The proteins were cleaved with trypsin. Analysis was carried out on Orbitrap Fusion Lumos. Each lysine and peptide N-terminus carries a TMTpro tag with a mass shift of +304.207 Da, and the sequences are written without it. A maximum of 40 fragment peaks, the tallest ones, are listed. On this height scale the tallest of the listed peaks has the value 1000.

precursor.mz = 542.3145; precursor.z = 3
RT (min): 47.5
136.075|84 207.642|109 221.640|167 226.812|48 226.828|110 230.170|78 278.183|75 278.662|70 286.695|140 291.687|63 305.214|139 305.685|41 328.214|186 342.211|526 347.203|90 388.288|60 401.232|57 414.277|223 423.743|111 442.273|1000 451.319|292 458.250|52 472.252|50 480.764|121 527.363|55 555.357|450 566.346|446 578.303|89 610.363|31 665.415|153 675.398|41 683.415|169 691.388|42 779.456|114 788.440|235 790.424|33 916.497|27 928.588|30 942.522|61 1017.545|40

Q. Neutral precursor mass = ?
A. 1623.922 Da; that is (m/z − 1.00728) times 3.

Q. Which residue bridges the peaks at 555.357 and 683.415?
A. Observed 128.058, residue mass 128.059, matched to glutamine (Q).

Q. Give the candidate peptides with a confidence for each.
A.
1. HLQYNVDK 99%

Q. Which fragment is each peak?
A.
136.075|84 [imm. Y] 207.642|109 [?] 221.640|167 [b1 2+] 226.812|48 [?] 226.828|110 [?] 230.170|78 [?] 278.183|75 [b2 2+] 278.662|70 [?] 286.695|140 [?] 291.687|63 [?] 305.214|139 [cleaved tag] 305.685|41 [?] 328.214|186 [?] 342.211|526 [b3 2+] 347.203|90 [?] 388.288|60 [?] 401.232|57 [?] 414.277|223 [a1] 423.743|111 [b4 2+] 442.273|1000 [b1] 451.319|292 [y1] 458.250|52 [?] 472.252|50 [b5-NH3 2+] 480.764|121 [b5 2+] 527.363|55 [a2] 555.357|450 [b2] 566.346|446 [y2] 578.303|89 [?] 610.363|31 [?] 665.415|153 [y3] 675.398|41 [?] 683.415|169 [b3] 691.388|42 [?] 779.456|114 [y4] 788.440|235 [?] 790.424|33 [?] 916.497|27 [?] 928.588|30 [?] 942.522|61 [y5] 1017.545|40 [?]
Likely co-fragmented peptide: HPATQPLAGFQR/3 at m/z 542.97, with y5 578.303, b3 610.363, y6 691.388, y7 788.440, y8 916.497, y9 1017.545